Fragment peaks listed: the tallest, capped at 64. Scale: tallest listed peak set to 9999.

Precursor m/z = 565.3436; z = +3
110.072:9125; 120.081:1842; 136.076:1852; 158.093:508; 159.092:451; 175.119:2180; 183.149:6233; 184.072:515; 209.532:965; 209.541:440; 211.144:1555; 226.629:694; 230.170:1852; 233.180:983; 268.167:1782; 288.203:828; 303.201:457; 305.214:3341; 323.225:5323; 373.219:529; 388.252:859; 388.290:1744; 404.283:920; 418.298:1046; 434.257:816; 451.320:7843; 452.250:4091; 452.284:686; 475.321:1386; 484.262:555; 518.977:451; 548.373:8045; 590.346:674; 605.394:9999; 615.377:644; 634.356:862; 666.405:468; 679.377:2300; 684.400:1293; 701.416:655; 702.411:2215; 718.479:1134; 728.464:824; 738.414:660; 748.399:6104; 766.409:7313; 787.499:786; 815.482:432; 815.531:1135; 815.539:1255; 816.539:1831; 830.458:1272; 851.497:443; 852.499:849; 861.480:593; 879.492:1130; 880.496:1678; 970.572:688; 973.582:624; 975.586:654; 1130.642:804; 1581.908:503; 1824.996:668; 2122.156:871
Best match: [TMTpro]-M[Oxidation]INSLPIGPK[TMTpro] - 0.99
Formula: C64[13C]14H134N14[15N]4O20S
Monoisotopic mass: 1693.0094 Da
Matched intensity: 55%
Backbone bonds with an ion: 8 of 9
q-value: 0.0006
From protein: Collagen alpha-6(VI) chain (LOC103065903, A0A9F5IJ11)
Position in protein: 52-61
Species: Python bivittatus
Marked peaks:
y1+: 451.320
y2+: 548.373
y3+: 605.394
y3++: 303.201
y4+: 718.479
y5+: 815.531
b1+: 452.250
b3+: 679.377
b4+: 766.409
b5+: 879.492
b3-CH4SO+: 615.377
b4-CH4SO+: 702.411
b4-H2O+: 748.399
b5-H2O+: 861.480
a4+: 738.414
a5+: 851.497
int. LP-CO: 183.149
int. LP: 211.144
int. PIG: 268.167
cleaved tag: 305.214

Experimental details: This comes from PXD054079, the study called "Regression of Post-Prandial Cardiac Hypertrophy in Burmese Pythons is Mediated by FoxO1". Sample species: Python bivittatus. Sample conditions: material: heart ventricle tissue; mixed: pooled feeding timepoints (TMT multiplex). Proteins were proteolysed with trypsin. The instrument used was Q Exactive HF-X. Fragments with a clear isotope pattern were recalculated as singly charged ions.